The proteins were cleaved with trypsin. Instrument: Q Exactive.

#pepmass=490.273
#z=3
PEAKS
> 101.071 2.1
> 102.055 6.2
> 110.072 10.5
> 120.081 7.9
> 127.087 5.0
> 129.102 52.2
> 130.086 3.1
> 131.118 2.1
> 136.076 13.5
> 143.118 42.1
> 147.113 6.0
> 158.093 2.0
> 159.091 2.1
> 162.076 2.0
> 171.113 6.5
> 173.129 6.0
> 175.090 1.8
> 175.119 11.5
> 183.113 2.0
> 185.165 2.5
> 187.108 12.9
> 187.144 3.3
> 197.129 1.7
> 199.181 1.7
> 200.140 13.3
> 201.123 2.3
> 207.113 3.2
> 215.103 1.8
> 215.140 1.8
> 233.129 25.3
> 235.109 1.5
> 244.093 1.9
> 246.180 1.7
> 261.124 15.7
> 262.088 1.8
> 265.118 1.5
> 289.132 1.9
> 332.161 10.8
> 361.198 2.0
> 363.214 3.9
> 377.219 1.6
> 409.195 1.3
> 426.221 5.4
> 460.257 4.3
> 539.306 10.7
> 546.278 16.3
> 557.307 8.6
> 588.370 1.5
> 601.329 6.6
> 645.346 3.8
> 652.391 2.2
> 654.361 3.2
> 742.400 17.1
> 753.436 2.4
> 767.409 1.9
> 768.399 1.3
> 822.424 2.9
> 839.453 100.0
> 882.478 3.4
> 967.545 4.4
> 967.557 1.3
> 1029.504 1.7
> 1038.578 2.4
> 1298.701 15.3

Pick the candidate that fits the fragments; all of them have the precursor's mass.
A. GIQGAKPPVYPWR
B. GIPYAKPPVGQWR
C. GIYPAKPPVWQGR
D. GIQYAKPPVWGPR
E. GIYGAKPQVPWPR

Answer: B
b and y ion matches: 6 for A, 11 for B, 9 for C, 3 for D and 4 for E.

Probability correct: 99%
Fragment matches:
839.453  y7
143.118  a2
233.129  internal-PY-CO
742.400  y6
546.278  y4
261.124  internal-PY
1298.701  y11
136.076  Imm-Y
200.140  internal-AK
175.119  y1
332.161  internal-PYA
557.307  internal-PYAKP
601.329  y10++
171.113  b2
967.545  y8
460.257  internal-PYAK
645.346  y5
654.361  internal-PYAKPP
207.113  internal-YA-CO
822.424  y7-NH3
1038.578  y9
159.091  Imm-W
101.071  Imm-Q
158.093  y1-NH3
361.198  y2
197.129  internal-PV
235.109  internal-YA